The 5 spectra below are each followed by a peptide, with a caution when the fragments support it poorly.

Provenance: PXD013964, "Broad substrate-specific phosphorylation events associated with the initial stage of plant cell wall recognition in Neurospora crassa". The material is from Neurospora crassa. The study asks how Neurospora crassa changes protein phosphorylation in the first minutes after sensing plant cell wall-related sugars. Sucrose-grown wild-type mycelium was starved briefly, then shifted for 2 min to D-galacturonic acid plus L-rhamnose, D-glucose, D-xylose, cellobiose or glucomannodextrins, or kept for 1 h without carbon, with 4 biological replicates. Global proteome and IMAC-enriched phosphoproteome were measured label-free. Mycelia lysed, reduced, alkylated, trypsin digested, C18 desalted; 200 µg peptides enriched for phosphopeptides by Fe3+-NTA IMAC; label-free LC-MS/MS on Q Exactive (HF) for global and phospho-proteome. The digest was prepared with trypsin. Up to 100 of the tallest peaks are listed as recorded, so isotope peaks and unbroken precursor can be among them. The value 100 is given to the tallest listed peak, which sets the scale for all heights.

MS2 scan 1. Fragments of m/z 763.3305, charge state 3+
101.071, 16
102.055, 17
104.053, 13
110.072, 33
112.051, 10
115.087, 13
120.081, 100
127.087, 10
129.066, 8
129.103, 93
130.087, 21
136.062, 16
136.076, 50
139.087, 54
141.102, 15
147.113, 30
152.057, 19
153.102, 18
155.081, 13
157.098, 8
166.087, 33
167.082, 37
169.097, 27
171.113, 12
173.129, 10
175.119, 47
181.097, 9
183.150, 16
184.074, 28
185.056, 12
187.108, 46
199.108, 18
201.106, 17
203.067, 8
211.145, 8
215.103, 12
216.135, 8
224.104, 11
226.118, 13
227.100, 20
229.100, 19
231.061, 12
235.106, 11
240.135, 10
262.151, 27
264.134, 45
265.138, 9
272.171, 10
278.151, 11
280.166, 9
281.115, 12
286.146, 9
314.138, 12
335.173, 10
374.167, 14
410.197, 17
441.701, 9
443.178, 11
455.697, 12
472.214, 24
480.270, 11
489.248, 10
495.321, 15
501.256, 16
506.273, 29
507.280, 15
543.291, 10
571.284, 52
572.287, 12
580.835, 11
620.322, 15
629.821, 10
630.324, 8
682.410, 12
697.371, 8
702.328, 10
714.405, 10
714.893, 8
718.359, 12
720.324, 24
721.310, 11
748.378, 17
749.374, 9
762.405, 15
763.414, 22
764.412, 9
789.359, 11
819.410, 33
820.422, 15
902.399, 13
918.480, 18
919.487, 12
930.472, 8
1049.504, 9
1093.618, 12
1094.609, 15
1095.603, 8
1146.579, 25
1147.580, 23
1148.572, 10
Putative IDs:
  SRPPS[Phospho]PSSQSFNFSMPPDSR (prob. 40%)
  S[Phospho]RPPSPSSQSFNFSMPPDSR (prob. 25%)
  SRPPSPSSQS[Phospho]FNFSMPPDSR (prob. 10%)
  SRPPSPS[Phospho]SQSFNFSMPPDSR (prob. 10%)
These differ only in where the modification sits.
Matched peaks (first sequence): 101.071 = imm. Q, 104.053 = imm. M, 120.081 = imm. F, 175.119 = y1, 262.151 = y2, 286.146 = y5 2+, 571.284 = y5, 572.287 = y5 isotope, 702.328 = y6, 789.359 = y7

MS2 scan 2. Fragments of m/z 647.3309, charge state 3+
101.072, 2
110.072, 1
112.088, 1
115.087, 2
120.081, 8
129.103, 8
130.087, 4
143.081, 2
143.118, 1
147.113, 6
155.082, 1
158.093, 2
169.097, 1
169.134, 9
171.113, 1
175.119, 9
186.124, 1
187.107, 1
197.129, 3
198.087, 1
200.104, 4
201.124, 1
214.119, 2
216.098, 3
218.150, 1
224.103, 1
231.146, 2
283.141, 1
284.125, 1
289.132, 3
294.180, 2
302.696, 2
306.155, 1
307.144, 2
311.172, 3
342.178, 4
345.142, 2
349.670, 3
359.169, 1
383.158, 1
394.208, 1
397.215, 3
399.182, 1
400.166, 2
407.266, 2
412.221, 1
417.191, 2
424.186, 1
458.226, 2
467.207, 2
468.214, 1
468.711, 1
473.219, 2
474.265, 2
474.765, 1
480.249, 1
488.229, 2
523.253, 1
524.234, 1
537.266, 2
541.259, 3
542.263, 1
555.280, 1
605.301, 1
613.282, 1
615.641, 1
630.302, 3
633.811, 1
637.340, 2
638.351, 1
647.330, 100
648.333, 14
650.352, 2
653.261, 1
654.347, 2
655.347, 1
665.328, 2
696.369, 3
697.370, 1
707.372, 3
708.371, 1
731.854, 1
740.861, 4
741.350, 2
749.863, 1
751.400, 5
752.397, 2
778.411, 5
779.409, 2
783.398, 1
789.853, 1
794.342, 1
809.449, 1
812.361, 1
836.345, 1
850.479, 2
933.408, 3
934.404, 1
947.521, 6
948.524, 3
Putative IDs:
  GT[Phospho]TAELLGAVPVNTELFK (prob. 55%)
  GTT[Phospho]AELLGAVPVNTELFK (prob. 40%)
These differ only in where the modification sits.
Matched peaks (first sequence): 120.081 = imm. F, 129.103 = y1-H2O, 130.087 = y1-NH3, 147.113 = y1, 294.180 = y2, 407.266 = y3, 474.265 = y8 2+, 474.765 = y8 2+ isotope, 555.280 = b6-H3PO4, 647.330 = parent 3+, 653.261 = b6, 751.400 = y6, 752.397 = y6 isotope, 947.521 = y8, 948.524 = y8 isotope

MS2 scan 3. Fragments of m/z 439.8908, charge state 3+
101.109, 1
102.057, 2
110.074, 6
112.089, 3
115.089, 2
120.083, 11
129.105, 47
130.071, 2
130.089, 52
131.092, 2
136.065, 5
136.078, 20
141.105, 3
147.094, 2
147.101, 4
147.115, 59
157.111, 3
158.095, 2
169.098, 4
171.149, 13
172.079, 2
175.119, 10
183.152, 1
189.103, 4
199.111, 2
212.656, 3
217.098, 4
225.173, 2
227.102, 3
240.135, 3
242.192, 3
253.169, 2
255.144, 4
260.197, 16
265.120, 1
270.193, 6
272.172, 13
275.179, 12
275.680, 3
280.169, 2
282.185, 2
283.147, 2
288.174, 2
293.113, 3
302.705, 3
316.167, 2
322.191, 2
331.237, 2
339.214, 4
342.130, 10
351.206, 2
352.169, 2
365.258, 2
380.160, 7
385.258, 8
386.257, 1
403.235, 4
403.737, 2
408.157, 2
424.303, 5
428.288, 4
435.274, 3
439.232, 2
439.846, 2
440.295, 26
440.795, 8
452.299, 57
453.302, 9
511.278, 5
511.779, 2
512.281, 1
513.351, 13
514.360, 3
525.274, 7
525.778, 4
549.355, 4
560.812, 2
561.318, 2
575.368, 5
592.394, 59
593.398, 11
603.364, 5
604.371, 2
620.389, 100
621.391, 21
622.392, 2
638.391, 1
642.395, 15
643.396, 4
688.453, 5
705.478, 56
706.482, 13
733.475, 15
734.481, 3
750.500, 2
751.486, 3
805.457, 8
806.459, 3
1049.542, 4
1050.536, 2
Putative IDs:
  VVS[Phospho]FYEKLPR (prob. 99%)
Intensity explained: 16%
Order not fixed by the main ion series: V1-F4
Matched peaks: 101.109 = imm. K, 120.083 = imm. F, 136.078 = imm. Y, 158.095 = y1-NH3, 171.149 = a2, 175.119 = y1, 255.144 = y2-NH3, 272.172 = y2, 385.258 = y3, 403.235 = y6 2+, 403.737 = y6 2+ isotope, 511.278 = y8-H3PO4 2+, 511.779 = y8-H3PO4 2+ isotope, 512.281 = y8-H3PO4 2+ 2nd isotope, 513.351 = y4, 560.812 = y9-H3PO4 2+, 561.318 = y9-H3PO4 2+ isotope, 642.395 = y5, 643.396 = y5 isotope, 805.457 = y6, 806.459 = y6 isotope

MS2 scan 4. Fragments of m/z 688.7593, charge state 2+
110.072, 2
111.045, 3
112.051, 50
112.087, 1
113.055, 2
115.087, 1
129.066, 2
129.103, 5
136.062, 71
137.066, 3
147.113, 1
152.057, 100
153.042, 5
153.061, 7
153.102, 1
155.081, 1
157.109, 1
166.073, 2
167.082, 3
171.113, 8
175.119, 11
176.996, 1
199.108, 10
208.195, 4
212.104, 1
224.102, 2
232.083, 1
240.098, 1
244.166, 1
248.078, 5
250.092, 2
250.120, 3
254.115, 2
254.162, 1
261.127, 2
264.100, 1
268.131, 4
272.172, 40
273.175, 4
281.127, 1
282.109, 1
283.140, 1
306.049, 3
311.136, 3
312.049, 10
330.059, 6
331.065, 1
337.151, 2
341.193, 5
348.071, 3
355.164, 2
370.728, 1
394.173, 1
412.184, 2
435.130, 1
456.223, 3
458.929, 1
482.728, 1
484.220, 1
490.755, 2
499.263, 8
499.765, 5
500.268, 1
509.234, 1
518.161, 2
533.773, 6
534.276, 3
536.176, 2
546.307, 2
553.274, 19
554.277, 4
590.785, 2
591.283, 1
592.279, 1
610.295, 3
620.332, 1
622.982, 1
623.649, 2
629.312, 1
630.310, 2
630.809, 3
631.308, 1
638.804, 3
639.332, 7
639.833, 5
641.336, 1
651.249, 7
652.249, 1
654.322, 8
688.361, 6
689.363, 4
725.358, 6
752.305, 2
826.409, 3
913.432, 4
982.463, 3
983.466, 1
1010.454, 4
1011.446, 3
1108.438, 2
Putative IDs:
  TPS[Phospho]STATPDS[Phospho]PR (prob. 75%)
  T[Phospho]PSSTATPDS[Phospho]PR (prob. 20%)
These differ only in where the modification sits.
Matched peaks (first sequence): 112.087 = imm. R-NH3, 157.109 = y1-H2O, 171.113 = a2, 175.119 = y1, 199.108 = b2, 254.162 = y2-H2O, 268.131 = b3-H3PO4, 272.172 = y2, 273.175 = y2 isotope, 341.193 = y3-H3PO4, 355.164 = b4-H3PO4, 435.130 = b4-H2O, 456.223 = y4-H3PO4, 536.176 = b5-H2O, 553.274 = y5-H3PO4, 554.277 = y5-H3PO4 isotope, 651.249 = y5, 652.249 = y5 isotope, 654.322 = y6-H3PO4, 752.305 = y6, 826.409 = y8-H3PO4, 913.432 = y9-H3PO4

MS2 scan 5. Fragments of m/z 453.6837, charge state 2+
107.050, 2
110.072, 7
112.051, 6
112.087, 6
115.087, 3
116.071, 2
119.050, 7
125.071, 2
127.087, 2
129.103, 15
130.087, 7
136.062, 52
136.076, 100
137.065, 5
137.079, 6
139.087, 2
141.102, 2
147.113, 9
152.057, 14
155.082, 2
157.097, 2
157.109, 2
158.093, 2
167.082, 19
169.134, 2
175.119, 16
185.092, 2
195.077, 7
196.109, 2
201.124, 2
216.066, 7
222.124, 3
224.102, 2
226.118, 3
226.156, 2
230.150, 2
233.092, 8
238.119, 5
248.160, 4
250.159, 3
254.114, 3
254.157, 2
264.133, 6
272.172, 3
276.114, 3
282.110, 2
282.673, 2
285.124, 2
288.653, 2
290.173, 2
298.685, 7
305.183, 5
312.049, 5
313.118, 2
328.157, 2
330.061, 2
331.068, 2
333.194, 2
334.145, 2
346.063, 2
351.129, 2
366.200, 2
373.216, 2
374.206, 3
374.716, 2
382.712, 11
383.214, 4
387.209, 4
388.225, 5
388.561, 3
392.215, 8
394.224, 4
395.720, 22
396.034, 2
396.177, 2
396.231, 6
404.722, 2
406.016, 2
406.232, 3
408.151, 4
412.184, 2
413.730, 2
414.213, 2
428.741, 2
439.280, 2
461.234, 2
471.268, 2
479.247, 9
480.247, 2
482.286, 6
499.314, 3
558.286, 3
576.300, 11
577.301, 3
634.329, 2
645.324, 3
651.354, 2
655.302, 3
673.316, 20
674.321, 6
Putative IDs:
  YS[Phospho]PSSGTK (prob. 99%)
Intensity explained: 35%
Order not fixed by the main ion series: Y1-S2
Matched peaks: 129.103 = y1-H2O, 130.087 = y1-NH3, 136.076 = imm. Y, 137.079 = imm. Y isotope, 147.113 = y1, 230.150 = y2-H2O, 233.092 = b2-H3PO4, 248.160 = y2, 288.653 = y6 2+, 305.183 = y3, 374.206 = y4-H2O, 392.215 = y4, 461.234 = y5-H2O, 479.247 = y5, 480.247 = y5 isotope, 558.286 = y6-H2O, 576.300 = y6, 577.301 = y6 isotope, 645.324 = y7-H3PO4